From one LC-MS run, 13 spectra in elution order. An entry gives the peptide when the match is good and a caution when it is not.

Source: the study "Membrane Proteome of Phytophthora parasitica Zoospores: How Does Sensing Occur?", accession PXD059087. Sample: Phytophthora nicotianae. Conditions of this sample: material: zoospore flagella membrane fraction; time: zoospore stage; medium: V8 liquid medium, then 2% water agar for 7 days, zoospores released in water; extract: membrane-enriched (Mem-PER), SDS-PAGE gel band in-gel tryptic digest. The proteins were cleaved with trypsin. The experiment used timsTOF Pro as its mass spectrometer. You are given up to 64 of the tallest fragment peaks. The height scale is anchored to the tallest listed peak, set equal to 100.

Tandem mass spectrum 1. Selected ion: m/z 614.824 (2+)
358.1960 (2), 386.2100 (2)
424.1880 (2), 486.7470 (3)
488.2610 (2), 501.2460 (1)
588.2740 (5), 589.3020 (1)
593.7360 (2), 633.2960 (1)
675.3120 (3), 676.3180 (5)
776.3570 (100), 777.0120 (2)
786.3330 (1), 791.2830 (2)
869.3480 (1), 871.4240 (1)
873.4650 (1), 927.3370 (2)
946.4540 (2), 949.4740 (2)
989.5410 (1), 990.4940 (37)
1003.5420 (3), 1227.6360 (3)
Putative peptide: unassigned

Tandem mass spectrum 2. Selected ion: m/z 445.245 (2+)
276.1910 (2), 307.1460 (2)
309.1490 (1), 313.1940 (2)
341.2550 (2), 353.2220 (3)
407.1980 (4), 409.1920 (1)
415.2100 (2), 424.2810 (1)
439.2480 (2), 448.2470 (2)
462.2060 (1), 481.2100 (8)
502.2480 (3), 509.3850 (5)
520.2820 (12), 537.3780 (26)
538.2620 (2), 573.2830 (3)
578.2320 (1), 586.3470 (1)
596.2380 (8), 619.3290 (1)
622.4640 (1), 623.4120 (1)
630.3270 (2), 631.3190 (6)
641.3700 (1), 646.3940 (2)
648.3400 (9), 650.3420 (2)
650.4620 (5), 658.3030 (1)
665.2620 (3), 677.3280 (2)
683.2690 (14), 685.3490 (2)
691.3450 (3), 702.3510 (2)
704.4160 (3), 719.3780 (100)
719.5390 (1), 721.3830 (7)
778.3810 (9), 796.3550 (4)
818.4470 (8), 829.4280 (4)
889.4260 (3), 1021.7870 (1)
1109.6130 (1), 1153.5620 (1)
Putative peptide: AVAQLMEK
Match probability: 0.95
Backbone bonds with an ion: 5 of 7
Order taken from the database: M6-K8
Matched peaks:
719.38 y6
520.28 y4
648.34 y5
818.45 y7
631.32 y5-NH3
407.20 y3
702.35 y6-NH3
630.33 y5-H2O

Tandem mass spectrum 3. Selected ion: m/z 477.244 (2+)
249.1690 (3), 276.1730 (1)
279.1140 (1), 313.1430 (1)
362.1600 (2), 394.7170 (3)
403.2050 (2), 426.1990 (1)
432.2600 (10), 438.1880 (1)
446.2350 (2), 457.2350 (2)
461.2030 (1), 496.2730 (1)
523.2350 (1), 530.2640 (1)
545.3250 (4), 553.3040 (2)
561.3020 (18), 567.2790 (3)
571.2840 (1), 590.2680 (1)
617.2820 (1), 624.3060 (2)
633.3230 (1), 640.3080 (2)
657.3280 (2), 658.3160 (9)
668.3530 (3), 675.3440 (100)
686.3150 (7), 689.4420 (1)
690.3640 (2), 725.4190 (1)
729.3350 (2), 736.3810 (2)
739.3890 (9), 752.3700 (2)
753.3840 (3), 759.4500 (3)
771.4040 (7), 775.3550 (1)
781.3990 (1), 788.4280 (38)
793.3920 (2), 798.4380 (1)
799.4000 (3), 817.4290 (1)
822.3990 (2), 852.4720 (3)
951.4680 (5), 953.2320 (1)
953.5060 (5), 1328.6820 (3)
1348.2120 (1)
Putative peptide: unknown

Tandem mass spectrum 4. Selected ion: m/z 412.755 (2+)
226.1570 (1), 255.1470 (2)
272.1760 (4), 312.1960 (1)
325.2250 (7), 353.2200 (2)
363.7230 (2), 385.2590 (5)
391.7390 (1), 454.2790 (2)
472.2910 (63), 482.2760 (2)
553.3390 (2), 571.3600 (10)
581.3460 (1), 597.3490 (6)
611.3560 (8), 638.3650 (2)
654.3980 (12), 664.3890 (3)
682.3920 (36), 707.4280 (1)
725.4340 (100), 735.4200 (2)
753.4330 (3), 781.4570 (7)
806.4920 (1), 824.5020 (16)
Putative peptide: [-17.0265]-QIKSIPR
Match probability: 0.40
Runners-up: another sequence or form - 0.60
Matched peaks:
472.29 y4
824.50 precursor
325.23 a3
385.26 y3
272.18 y2
454.28 y4-H2O
353.22 b3
255.15 y2-NH3
553.34 b5

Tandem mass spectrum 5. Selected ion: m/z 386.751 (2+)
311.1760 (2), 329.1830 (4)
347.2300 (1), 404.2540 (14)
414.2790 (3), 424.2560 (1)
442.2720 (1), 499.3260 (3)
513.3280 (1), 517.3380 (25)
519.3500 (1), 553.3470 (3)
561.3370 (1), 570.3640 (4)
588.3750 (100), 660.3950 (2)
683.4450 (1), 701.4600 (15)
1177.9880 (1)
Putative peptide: ALALGSLK
Match probability: 0.95
Backbone bonds with an ion: 5 of 7
Order taken from the database: S6-K8
Matched peaks:
588.38 y6
517.34 y5
701.46 y7
404.25 y4
570.36 y6-H2O
329.18 internal ALGS
499.33 y5-H2O
347.23 y3
683.45 y7-H2O

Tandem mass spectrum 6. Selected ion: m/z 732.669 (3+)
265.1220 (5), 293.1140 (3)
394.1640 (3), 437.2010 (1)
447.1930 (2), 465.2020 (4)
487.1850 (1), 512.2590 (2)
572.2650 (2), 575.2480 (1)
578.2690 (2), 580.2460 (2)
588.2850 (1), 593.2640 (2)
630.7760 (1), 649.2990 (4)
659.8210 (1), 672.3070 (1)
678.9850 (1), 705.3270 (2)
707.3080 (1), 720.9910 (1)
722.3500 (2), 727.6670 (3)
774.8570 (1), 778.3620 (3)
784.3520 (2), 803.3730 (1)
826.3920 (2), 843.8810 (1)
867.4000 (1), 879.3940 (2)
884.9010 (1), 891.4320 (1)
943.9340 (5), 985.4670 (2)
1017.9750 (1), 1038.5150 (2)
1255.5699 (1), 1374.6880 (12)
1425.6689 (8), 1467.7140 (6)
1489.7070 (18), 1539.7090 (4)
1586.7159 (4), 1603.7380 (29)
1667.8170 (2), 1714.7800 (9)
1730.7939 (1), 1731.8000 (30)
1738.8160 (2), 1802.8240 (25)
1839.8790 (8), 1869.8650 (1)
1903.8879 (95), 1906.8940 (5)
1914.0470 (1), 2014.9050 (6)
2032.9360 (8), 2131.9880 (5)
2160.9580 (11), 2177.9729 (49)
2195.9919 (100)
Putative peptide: not identified

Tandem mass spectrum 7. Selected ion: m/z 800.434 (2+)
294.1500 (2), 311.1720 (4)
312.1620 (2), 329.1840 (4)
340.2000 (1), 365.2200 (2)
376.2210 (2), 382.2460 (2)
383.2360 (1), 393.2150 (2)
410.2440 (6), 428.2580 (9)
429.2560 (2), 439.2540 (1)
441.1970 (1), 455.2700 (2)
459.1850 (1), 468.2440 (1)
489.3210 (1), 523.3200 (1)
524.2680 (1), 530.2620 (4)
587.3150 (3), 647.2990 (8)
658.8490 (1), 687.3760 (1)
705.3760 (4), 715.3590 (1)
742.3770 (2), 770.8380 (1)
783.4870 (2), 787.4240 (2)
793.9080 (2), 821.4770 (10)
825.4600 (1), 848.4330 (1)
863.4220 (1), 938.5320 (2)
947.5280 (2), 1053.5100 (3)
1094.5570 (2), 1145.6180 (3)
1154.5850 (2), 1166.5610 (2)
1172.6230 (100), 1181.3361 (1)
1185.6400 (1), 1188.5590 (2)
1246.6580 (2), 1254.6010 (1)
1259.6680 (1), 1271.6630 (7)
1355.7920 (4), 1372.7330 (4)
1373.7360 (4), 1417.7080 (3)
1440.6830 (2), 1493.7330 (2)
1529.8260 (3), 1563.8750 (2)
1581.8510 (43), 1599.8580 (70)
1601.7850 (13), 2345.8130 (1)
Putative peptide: QVTVPEQIESLQTK
Match probability: 0.75
Runners-up: another sequence or form - 0.25
Matched peaks:
1172.62 y10
1599.86 precursor
428.26 b4
1271.66 y11
410.24 b4-H2O
329.18 b3
311.17 b3-H2O
705.38 y6
1373.74 y12+i
1372.73 y12
312.16 b3-NH3
1094.56 b10-NH3
376.22 y3
1154.59 y10-H2O
468.24 internal PEQI
687.38 y6-H2O

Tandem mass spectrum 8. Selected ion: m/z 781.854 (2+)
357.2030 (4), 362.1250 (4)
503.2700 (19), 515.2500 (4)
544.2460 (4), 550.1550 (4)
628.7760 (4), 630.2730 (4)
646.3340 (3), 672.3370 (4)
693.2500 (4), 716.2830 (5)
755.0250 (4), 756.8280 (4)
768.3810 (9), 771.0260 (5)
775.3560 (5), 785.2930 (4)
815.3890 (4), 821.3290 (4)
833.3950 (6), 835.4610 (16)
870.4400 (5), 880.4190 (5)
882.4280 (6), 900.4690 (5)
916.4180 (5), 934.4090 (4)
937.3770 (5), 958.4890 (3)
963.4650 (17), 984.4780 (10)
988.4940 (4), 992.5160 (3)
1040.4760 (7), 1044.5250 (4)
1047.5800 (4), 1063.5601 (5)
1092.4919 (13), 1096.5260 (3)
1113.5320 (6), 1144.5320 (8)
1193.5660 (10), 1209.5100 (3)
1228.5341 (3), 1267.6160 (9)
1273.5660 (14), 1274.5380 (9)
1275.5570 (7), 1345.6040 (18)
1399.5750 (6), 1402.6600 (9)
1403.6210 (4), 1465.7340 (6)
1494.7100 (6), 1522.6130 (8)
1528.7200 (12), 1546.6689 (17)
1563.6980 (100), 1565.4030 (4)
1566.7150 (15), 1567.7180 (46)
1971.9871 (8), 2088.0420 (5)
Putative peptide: AFAC[+57.0215]ENGADFYGIK
Match probability: 0.90
Backbone bonds with an ion: 5 of 13
Order taken from the database: A1-A3, G7-A8, D9-K14
Matched peaks:
1273.57 y11
984.48 y9
1399.58 b13-NH3
1113.53 y10
870.44 y8
628.78 y11-NH3²⁺
821.33 b8

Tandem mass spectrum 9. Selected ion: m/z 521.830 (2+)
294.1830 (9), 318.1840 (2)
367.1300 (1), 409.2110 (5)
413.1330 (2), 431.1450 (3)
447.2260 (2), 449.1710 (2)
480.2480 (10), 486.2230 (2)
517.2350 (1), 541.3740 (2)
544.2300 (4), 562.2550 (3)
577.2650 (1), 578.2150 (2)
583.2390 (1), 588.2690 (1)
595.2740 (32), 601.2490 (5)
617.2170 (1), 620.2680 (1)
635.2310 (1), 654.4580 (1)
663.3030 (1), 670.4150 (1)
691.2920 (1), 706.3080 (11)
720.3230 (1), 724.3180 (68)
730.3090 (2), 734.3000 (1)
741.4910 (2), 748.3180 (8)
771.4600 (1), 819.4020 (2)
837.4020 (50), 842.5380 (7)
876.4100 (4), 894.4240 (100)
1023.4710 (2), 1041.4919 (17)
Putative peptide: SITSLPVVVK
Match probability: 0.70
Runners-up: another sequence or form - 0.30
Matched peaks:
842.54 y8
541.37 y5
741.49 y7
654.46 y6
Apparently also in the isolation window: FGLEDADFK (2+), giving y2 294.18, b3 318.18, y3 409.21, b4 447.23, y4 480.25, b5 562.26, y5 595.27, y6 724.32, b7 748.32, y7 837.40, y8 894.42

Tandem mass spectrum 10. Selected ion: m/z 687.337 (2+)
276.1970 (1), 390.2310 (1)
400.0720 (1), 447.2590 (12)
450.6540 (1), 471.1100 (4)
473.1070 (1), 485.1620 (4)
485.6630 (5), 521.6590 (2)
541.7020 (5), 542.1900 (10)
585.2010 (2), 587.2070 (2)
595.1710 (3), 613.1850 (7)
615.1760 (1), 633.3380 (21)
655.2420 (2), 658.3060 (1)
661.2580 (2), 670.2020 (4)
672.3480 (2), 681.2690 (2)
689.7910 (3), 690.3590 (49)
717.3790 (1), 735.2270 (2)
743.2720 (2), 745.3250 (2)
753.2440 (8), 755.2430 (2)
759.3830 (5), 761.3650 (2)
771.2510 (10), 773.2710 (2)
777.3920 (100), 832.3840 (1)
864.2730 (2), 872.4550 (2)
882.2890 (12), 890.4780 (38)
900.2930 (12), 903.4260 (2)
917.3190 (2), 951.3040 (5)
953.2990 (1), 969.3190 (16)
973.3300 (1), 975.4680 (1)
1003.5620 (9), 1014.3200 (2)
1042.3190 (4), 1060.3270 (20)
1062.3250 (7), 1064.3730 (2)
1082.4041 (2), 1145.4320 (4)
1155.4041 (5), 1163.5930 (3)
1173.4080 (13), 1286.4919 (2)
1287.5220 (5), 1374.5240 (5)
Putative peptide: unidentified

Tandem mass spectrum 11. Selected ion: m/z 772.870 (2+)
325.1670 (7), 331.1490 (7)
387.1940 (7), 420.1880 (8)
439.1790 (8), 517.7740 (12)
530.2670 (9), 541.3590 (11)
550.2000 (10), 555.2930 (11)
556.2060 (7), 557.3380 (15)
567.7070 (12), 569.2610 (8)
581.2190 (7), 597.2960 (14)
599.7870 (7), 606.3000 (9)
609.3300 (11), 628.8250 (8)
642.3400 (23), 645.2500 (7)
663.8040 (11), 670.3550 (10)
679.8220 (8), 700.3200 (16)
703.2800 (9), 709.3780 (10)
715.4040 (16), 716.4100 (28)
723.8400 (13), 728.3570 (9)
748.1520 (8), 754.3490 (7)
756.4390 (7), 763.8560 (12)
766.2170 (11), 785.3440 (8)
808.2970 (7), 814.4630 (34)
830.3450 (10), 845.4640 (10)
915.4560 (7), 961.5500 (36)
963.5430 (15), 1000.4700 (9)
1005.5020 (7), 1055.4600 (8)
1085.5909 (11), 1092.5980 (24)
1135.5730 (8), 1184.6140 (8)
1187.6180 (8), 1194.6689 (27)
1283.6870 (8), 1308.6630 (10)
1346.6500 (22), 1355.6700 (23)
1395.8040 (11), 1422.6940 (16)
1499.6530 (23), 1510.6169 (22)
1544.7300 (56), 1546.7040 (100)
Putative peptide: DSSYMFVTGPDVVK
Match probability: 0.85
Runners-up: another sequence or form - 0.15
Backbone bonds with an ion: 5 of 13
Order taken from the database: D1-Y4, T8-G9, P10-K14
Matched peaks:
961.55 y9
814.46 y8
1092.60 y10
715.40 y7
557.34 y5
763.86 precursor-H2O²⁺
830.35 b7

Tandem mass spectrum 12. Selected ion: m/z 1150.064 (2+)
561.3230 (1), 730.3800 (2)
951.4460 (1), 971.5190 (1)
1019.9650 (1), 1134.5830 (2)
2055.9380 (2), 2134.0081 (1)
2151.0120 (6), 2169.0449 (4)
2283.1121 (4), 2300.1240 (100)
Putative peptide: no confident match

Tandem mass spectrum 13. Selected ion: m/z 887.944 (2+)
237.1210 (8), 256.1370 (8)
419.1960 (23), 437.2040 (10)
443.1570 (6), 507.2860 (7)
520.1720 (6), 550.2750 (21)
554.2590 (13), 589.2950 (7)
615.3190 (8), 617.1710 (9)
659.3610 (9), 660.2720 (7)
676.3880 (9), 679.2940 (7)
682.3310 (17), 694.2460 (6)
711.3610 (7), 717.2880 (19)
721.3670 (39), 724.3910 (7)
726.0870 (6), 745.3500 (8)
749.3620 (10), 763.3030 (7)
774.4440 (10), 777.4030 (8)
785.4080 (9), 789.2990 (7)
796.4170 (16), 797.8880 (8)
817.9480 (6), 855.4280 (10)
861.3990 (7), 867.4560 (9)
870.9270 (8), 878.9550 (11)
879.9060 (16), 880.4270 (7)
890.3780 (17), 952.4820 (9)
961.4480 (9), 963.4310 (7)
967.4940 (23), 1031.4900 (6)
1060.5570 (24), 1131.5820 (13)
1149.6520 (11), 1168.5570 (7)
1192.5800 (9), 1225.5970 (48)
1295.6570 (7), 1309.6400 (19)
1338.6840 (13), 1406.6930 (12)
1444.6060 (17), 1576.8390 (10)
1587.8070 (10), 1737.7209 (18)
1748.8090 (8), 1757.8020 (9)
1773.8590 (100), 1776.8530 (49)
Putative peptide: unidentified